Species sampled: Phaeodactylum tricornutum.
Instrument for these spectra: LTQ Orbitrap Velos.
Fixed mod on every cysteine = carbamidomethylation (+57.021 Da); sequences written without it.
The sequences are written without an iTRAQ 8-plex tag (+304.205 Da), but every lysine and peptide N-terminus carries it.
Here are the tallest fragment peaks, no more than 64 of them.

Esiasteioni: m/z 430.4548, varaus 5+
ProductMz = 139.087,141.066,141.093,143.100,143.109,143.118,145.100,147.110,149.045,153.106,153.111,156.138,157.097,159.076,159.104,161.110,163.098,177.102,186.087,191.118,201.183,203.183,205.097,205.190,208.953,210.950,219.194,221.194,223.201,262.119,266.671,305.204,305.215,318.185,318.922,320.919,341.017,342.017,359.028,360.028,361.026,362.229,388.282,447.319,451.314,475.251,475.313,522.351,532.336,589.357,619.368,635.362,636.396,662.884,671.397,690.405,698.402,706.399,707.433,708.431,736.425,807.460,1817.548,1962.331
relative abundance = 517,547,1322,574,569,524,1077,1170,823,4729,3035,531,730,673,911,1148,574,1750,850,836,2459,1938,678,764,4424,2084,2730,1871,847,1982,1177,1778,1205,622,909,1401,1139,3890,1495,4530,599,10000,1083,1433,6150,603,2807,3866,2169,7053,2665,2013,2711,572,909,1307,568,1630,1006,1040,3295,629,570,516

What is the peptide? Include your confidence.
GLGGFASDKANAK (99%)

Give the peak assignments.
451.314 -> y1 +K; 522.351 -> y2 +A; 636.396 -> y3 +N; 707.433 -> y4 +A; 671.397 -> y7++ +SDK; 362.229 -> b1 +G; 475.313 -> b2 +L; 532.336 -> b3 +G; 589.357 -> b4 +G; 736.425 -> b5 +F; 807.460 -> b6 +A; 619.368 -> y3-NH3; 690.405 -> y4-NH3; 662.884 -> y7-NH3++; 698.402 -> y8-NH3++; 447.319 -> a2; 708.431 -> a5; 141.066 -> internal AS-H2O; 159.076 -> internal AS; 177.102 -> internal GF-CO; 186.087 -> internal AN; 205.097 -> internal GF; 262.119 -> internal GGF; 635.362 -> internal SDK; 706.399 -> internal ASDK; 305.215 -> whole tag

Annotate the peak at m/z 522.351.
m/z 522.351 corresponds to y2, i.e. the last 2 residues (AK), charge 1+.

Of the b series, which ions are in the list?
b1, b2, b3, b4, b5 and b6.